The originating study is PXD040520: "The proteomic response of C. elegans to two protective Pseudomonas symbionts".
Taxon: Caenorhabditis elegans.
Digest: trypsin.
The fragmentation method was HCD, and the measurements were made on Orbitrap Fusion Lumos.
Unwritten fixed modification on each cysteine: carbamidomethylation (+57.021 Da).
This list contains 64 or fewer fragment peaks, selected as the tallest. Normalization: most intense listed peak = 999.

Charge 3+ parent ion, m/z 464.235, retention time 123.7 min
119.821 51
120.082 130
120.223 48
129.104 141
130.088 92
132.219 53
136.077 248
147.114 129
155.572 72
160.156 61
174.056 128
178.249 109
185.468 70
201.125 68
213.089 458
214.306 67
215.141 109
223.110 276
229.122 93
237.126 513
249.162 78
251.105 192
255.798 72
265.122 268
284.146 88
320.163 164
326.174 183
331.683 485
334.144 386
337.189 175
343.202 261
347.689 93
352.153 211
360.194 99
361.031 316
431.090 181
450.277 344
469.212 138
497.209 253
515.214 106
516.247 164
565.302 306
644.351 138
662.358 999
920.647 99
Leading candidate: TYSYLTPDLW(+3.99)K
Estimated confidence: strong, 90%
Modified residues: oxidation to kynurenine on W10
Chemical formula: C66H95N13O20
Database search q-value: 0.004
Source protein: Small ribosomal subunit protein uS5 (rps-2, P51403)
Protein's organism: Caenorhabditis elegans
Observed mass: 1389.683 Da
Residues the ladder does not order: T1-Y2, L5-T6
Fragment matches:
y5 662.358
a2 237.126
y5^2+ 331.683
int PD 213.089
b3-H2O 334.144
y3 450.277
y4 565.302
int YS-CO 223.110
b2 265.122
b4-H2O 497.209
immonium Y 136.077
b3 352.153
int YS 251.105
int PDL 326.174
y2 337.189
y2-NH3 320.163
int PDLW(+3.99) 516.247
y1-H2O 129.104
y5-H2O 644.351
y1 147.114
int LT 215.141
b4 515.214
int DL 229.122
y1-NH3 130.088
int DL-CO 201.125